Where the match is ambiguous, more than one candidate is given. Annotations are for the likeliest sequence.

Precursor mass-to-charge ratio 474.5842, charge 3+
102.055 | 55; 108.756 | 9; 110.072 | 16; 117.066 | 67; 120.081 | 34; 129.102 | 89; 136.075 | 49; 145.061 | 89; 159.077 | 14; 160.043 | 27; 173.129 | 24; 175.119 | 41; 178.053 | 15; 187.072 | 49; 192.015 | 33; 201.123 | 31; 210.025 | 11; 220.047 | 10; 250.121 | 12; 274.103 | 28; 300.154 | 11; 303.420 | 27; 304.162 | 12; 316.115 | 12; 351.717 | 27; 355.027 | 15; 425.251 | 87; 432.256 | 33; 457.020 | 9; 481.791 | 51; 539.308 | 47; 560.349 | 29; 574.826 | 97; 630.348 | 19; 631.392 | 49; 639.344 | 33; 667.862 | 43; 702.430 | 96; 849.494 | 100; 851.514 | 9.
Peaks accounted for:
175.119: y1
304.162: y2
432.256: y3
560.349: y4
631.392: y5
702.430: y6
351.717: y6++
849.494: y7
425.251: y7++
481.791: y8++
539.308: y9++
574.826: y10++
639.344: y11++
667.862: y12++
145.061: b2
274.103: b3
630.348: y11-H2O++
117.066: a2
159.077: int. GE-CO
187.072: int. GE
300.154: int. ADI
316.115: int. EAD
102.055: Imm-E
120.081: Imm-F
Peptide call: SGEADIFAAKKER
Confidence: near certain
PTMs: none; Elemental formula: C61H100N18O21; Precursor mass error: -0.2 ppm; Matched intensity: 74%; Backbone bonds with an ion: 12 of 12; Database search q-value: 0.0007; From protein: Large ribosomal subunit protein eL6 (Dvir\GJ24129, B4M101); Taxon: Drosophila virilis; Observed mass: 1420.731 Da; Order not fixed by the main ion series: none

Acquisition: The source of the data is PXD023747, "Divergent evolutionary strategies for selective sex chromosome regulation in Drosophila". Source organism: Drosophila virilis. Sample details: treatment: FLAG pull-down of MSL2vir-FLAG; extract: anti-FLAG affinity purification, on-bead tryptic digest. Digested with trypsin. The spectra come from Q Exactive HF, and fragmentation was by HCD.